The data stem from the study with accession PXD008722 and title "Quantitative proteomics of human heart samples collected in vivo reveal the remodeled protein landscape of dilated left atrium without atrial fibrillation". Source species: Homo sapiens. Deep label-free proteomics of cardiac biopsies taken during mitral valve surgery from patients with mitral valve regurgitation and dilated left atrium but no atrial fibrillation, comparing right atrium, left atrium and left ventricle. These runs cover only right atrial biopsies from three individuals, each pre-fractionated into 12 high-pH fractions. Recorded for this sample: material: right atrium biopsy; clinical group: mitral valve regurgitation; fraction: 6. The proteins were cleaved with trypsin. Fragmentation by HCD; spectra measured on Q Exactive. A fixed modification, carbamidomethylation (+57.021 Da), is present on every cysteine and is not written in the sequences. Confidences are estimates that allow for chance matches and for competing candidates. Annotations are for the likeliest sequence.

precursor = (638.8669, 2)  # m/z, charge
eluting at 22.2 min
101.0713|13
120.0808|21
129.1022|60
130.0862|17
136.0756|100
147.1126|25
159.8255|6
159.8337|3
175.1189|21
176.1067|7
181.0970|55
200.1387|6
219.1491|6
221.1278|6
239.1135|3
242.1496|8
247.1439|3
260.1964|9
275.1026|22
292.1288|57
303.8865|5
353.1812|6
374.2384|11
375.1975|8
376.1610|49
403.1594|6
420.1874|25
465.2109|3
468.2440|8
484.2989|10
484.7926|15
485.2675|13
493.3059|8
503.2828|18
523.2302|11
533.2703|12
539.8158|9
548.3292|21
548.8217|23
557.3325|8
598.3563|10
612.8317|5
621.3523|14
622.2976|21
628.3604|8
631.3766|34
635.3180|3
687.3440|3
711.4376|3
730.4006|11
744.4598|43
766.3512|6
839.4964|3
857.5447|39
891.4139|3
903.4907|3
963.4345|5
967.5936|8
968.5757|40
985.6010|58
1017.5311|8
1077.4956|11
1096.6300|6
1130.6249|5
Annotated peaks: 147.1126 = y1; 260.1964 = y2; 374.2384 = y3; 503.2828 = y4; 631.3766 = y5; 744.4598 = y6; 857.5447 = y7; 985.6010 = y8; 493.3059 = y8++; 557.3325 = y9++; 292.1288 = b2; 420.1874 = b3; 533.2703 = b4; 903.4907 = b7; 1017.5311 = b8; 1130.6249 = b9; 129.1022 = y1-H2O; 130.0862 = y1-NH3; 485.2675 = y4-H2O; 967.5936 = y8-H2O; 968.5757 = y8-NH3; 484.2989 = y8-H2O++; 484.7926 = y8-NH3++; 1096.6300 = y9-NH3; 548.3292 = y9-H2O++; 548.8217 = y9-NH3++; 275.1026 = b2-NH3; 403.1594 = b3-NH3; 242.1496 = internal-QL; 101.0713 = Q immonium; 136.0756 = Y immonium
Peptide: YQQLIKENLK, 99%
PTMs: none
Chemical formula: C58H97N15O17
Precursor mass error: +0.4 ppm
Cleavages seen: 9 of 9
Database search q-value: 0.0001
Source protein: Methylmalonate-semialdehyde/malonate-semialdehyde dehydrogenase [acylating], mitochondrial (ALDH6A1, Q02252)
Protein's organism: Homo sapiens
Measured neutral mass: 1275.719 Da